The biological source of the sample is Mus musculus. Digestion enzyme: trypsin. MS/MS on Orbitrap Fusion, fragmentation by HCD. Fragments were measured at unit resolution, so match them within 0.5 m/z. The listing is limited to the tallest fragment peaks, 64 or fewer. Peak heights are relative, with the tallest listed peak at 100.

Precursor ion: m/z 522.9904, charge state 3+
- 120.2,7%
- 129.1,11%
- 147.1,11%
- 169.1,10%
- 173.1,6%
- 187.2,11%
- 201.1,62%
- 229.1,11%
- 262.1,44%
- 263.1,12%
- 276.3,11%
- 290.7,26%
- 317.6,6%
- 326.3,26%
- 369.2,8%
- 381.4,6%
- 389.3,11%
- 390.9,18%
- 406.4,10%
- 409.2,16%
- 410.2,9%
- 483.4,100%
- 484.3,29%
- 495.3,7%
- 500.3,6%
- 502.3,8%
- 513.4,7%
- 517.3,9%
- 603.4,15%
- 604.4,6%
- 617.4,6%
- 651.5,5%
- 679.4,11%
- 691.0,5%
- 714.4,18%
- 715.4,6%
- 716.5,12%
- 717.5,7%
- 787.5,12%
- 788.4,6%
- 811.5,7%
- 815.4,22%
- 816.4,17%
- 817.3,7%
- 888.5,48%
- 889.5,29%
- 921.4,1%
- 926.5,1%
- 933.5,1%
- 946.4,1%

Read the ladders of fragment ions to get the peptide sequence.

A neutral mass of 1565.949 Da follows from the precursor at m/z 522.9904 with charge 3+.

y series, C-terminal end first, starting from the mass of water plus a proton (19.018):
y1 147.1: +128.1 = K/Q
y2 276.3: +129.2 = E
y3 389.3: +113.0 = L/I
y4 502.3: +113.0 = L/I
y5 603.4: +101.1 = T
y6 716.5: +113.1 = L/I
y7 787.5: +71.0 = A
y8 888.5: +101.0 = T
From the final y ion to the full peptide (MH+): 678.5 = an unassigned stretch

b ladder (N-terminus first), start = proton (1.007):
b 369.2: +368.2 = an unassigned stretch
b 483.4: +114.2 = N
b 679.4: +196.0 = possibly P + V

That gives [gap 368.2]N[gap 196.0]TALTLLE(K/Q); these steps do not settle the rest. Any L could be I.

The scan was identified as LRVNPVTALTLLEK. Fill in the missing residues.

368.2 Da is LRV, whose residues add up to 368.254.
196.0 Da is PV, whose residues add up to 196.121.
Peptide mass: 1565.950 Da (calculated).

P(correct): 99%
Assignments: y1 at 147.1; y2 at 276.3; y3 at 389.3; y4 at 502.3; y5 at 603.4; y6 at 716.5; y7 at 787.5; y8 at 888.5; b3 at 369.2; b4 at 483.4; b5++ at 290.7; b6 at 679.4; b7++ at 390.9; y1-H2O at 129.1; a6 at 651.5; prec-H2O+++ at 517.3; y5 isotope at 604.4; y6 isotope at 717.5; y7 isotope at 788.4; y8 isotope at 889.5